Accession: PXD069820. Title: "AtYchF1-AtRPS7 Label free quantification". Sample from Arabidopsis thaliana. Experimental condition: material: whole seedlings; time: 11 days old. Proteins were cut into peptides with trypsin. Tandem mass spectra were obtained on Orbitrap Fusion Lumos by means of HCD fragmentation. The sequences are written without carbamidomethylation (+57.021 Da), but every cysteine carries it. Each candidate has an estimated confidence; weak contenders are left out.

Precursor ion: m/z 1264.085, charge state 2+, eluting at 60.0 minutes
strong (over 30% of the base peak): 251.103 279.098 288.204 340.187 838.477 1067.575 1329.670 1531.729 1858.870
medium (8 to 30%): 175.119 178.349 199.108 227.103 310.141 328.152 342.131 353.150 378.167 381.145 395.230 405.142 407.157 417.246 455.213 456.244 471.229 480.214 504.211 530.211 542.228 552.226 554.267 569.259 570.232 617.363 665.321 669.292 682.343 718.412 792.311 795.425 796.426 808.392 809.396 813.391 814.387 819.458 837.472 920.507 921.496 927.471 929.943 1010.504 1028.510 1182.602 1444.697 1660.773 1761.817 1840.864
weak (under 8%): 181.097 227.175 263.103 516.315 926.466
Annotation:
175.12 y1 +R
288.20 y2 +L
417.25 y3 +E
516.32 y4 +V
617.36 y5 +T
718.41 y6 +T
819.46 y7 +T
920.51 y8 +T
1067.58 y9 +F
1182.60 y10 +D
1329.67 y11 +F
1444.70 y12 +D
1531.73 y13 +S
1660.77 y14 +E
1761.82 y15 +T
1858.87 y16 +P
929.94 y16++
279.10 b2 +DY
378.17 b3 +V
669.29 b6 +SGF
1840.86 y16-H2O
504.21 b5-H2O
251.10 a2
181.10 internal PT-H2O
199.11 internal PT
263.10 internal DF
310.14 internal PTE-H2O
328.15 internal PTE
530.21 internal PTESD
Call: DYVSGFPTESDFDFTTTTVELR
Conf.: 0.99
Modifications: none | Calculated monoisotopic mass: 2526.1438 Da | Bonds covered: 18 of 21 | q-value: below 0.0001 | Observed mass: 2526.155 Da | Order not shown by the fragments: D1-Y2, S4-F6